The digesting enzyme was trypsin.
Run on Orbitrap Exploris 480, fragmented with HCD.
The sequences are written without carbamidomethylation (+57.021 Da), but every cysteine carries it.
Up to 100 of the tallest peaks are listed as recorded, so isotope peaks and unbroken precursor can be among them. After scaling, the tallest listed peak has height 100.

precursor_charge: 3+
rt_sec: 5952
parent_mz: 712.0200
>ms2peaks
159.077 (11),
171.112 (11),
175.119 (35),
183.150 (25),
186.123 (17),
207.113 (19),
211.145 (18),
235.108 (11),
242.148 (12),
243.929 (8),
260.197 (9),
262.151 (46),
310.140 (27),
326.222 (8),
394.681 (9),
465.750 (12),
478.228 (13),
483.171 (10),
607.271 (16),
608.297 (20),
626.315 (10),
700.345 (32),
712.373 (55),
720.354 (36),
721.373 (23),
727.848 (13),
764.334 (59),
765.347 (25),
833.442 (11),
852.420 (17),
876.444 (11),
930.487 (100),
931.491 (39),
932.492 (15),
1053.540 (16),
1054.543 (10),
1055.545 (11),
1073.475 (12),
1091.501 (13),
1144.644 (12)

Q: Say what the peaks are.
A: 175.119 -> y1, 262.151 -> y2, 478.228 -> y4, 607.271 -> y5, 720.354 -> y6, 833.442 -> y7, 930.487 -> y8, 465.750 -> y8++, 764.334 -> b6, 700.345 -> b6-CH4SO, 1073.475 -> b9-H2O, 183.150 -> LP-CO internal, 211.145 -> LP internal, 931.491 -> y8 isotope, 932.492 -> y8 2nd isotope

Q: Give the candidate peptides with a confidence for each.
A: M[Oxidation]RPTFDPETLPIIETDSR (95%)

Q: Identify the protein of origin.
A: NTP pyrophosphohydrolase (Oxidative damage repair enzyme) MutT/nudix family (Rmet_0752, Q1LQD8), residues 19 to 36.

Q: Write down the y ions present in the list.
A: y1, y2, y4, y5, y6, y7 and y8.

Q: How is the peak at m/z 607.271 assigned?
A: Peak m/z 607.271 -> y5: the last 5 residues (ETDSR), charge 1+.

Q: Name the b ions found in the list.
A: b6.